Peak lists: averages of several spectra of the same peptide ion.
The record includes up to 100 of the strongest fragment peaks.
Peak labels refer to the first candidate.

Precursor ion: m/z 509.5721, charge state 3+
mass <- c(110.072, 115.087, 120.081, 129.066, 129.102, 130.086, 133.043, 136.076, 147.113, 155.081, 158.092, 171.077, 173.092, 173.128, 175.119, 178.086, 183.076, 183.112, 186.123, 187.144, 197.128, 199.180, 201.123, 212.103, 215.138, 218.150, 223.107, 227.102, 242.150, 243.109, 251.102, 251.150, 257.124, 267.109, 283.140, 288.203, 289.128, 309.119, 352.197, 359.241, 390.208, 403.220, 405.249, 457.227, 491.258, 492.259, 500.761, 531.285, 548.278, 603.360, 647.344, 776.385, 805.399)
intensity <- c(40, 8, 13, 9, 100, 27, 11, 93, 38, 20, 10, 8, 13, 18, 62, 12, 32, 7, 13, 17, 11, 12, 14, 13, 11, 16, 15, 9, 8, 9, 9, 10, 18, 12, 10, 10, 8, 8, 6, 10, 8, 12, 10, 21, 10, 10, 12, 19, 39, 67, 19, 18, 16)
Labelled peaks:
175.119 → y1 +R
390.208 → y3 +TN
491.258 → y4 +T
548.278 → y5 +G
647.344 → y6 +V
776.385 → y7 +E
457.227 → y8++ +H
183.076 → b2 +Q(-17.03)A
158.092 → y1-NH3
155.081 → a2
212.103 → a3
352.197 → internal TLH
110.072 → Imm-H
133.043 → Imm-C(cam)
Putative IDs:
- Q(-17.03)AGC(+57.02)TLHEVGTTNR: 99%
Formula: C61H99N21O23S; From protein: L-seryl-tRNA(Sec) selenium transferase (selA, P0A821); Protein's organism: Escherichia coli; Residues whose order the peaks leave open: Q1-A2, G3-L6, T12-N13

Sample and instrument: Source species: Escherichia coli. Fragment ions were generated by HCD.